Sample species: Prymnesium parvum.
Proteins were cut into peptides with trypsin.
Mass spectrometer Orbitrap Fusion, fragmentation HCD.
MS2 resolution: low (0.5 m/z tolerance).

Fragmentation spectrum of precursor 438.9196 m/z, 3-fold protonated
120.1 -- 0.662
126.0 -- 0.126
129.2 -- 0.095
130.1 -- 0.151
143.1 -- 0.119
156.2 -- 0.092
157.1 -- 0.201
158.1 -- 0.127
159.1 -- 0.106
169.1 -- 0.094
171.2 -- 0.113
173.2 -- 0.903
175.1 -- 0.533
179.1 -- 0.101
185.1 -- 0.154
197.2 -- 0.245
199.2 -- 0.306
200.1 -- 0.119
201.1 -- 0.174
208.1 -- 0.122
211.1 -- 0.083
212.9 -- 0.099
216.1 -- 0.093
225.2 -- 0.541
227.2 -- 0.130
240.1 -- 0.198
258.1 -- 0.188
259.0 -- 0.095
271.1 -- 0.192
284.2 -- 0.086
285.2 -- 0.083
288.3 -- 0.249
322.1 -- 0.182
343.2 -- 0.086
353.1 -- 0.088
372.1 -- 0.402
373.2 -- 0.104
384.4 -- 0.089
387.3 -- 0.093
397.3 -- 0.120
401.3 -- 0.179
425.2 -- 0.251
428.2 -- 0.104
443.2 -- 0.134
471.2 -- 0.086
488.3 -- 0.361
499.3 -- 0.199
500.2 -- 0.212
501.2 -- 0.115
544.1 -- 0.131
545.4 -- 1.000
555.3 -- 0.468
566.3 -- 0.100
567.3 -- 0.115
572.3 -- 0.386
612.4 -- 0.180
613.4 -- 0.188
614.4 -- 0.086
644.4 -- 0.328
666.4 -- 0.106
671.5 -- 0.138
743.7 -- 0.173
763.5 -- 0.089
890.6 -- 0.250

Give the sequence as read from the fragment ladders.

The precursor has m/z 438.9196 and charge 3+, which gives a neutral mass of 1313.737 Da.

y ions: C-terminus first, starting mass water plus a proton (19.018):
y1 175.1: +156.1 = R
y2 288.3: +113.2 = L/I
y3 401.3: +113.0 = L/I
y4 488.3: +87.0 = S
y5 545.4: +57.1 = G
y6 644.4: +99.0 = V
y8 890.6: +246.2 = possibly D + M, or F + V, or M(+15.99) + V
MH+ minus the last y ion: 424.1 = an unread stretch

b series read N-terminus first; origin at a proton (1.007):
b2 201.1: +200.1 = possibly A + E, or L/I + S, or T + V
b4 425.2: +224.1 = possibly H + S
b5 572.3: +147.1 = F
b6 671.5: +99.2 = V

Together the steps give [gap 200.1][gap 224.1]FVVGSLLR, with each open stretch written as its mass. L is written for L/I.

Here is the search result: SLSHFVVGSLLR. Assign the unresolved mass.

200.1 = SL (calculated 200.116)
224.1 = SH (calculated 224.091)
Calculated mass 1313.746 Da; observed 1313.737 Da.

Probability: 99%
Marked peaks: 120.1 -> imm F; 157.1 -> y1-H2O; 173.2 -> a2; 175.1 -> y1; 201.1 -> b2; 288.3 -> y2; 372.1 -> y7 2+; 397.3 -> a4; 401.3 -> y3; 425.2 -> b4; 488.3 -> y4; 545.4 -> y5; 572.3 -> b5; 644.4 -> y6; 671.5 -> b6; 890.6 -> y8